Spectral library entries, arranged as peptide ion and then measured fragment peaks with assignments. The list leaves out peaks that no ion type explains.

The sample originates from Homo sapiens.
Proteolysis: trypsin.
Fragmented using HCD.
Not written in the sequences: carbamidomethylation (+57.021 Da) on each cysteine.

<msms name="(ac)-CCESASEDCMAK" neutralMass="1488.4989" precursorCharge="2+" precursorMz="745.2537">
<mz>102.054 104.053 129.102 130.086 133.043 147.113 175.053 199.071 217.081 218.150 272.070 276.066 290.081 292.077 332.111 335.083 345.068 349.189 363.080 377.112 407.107 492.119 509.220 561.142 579.152 624.247 753.290 840.321 911.359 998.391 1109.419 1127.426 1287.452</mz>
<intensity>76 69 410 160 383 298 1000 105 118 343 375 158 110 68 127 417 194 324 292 85 96 311 502 154 134 350 162 682 437 920 200 369 108</intensity>
<ann>"E immonium" "M immonium" "y1-H2O" "y1-NH3" "C(cam) immonium" "y1" "a1" "int(ES-H2O)" "int(ES)" "y2" "int(CE-H2O)" "int(DC)" "int(CE)" "int(CM)" "int(SED)" "a2" "b2-H2O" "y3" "b2" "int(CES)" "int(DCM)" "b3" "y4" "b4-H2O" "b4" "y5" "y6" "y7" "y8" "y9" "y10-H2O" "y10" "y11"</ann>
</msms>
Chance of being right: 99%